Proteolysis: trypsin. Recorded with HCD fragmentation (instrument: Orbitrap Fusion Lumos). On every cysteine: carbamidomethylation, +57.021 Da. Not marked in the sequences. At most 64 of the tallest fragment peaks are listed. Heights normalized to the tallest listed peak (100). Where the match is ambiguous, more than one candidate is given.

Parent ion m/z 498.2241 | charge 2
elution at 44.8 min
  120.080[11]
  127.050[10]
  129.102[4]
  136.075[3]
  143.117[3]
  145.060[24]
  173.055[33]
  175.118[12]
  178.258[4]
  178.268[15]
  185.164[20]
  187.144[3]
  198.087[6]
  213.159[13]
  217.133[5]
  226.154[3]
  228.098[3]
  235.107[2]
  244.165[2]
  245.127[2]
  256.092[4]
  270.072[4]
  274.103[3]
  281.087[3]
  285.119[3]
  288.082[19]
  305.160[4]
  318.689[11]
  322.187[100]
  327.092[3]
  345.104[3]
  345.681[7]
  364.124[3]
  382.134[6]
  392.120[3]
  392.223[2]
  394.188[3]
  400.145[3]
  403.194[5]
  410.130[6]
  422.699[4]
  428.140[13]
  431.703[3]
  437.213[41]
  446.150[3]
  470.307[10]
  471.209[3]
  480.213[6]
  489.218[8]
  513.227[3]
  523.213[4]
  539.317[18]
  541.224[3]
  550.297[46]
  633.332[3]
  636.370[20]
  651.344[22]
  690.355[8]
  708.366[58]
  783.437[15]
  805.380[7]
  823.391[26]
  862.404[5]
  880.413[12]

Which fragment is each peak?
* 120.080 = imm F
* 145.060 = a2
* 173.055 = b2
* 175.118 = y1
* 256.092 = DGT-H2O internal
* 270.072 = b3-H2O
* 274.103 = DGT internal
* 288.082 = b3
* 305.160 = y2-NH3
* 322.187 = y2
* 327.092 = b4-H2O
* 345.104 = b4
* 345.681 = y6-H2O^2+
* 403.194 = y7-H2O^2+
* 428.140 = b5-H2O
* 431.703 = y8-H2O^2+
* 437.213 = y3
* 446.150 = b5
* 489.218 = p-H2O^2+
* 541.224 = b6-H2O
* 550.297 = y4
* 633.332 = y5-H2O
* 651.344 = y5
* 690.355 = y6-H2O
* 708.366 = y6
* 805.380 = y7-H2O
* 823.391 = y7
* 862.404 = y8-H2O
* 880.413 = y8

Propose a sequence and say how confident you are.
N[+0.9840]GDGTIDFR
Assignment confidence: 99%

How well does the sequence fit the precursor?
Against the calculated m/z of 498.2251, the error is -1.9 ppm.

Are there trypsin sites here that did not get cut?
No.